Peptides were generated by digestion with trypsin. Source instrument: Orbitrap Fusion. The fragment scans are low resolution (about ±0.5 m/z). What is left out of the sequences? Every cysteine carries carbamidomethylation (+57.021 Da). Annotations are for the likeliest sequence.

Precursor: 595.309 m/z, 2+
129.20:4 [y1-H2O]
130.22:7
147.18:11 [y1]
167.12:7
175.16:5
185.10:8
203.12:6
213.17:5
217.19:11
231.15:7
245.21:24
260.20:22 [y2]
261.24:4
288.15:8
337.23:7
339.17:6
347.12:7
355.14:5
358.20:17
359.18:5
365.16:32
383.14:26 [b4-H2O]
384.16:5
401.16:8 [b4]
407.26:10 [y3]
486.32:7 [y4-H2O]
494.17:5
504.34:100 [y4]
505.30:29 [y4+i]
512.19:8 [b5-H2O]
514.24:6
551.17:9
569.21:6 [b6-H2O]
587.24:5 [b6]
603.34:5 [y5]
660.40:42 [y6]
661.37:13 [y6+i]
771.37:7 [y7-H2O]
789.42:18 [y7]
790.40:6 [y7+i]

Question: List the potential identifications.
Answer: (pyro)-QSTTEGVPFLK
Probability: 0.99

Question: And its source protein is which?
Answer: Probable fructose-bisphosphate aldolase class 1 (Tery_1687, Q114W6), residues 77 to 87.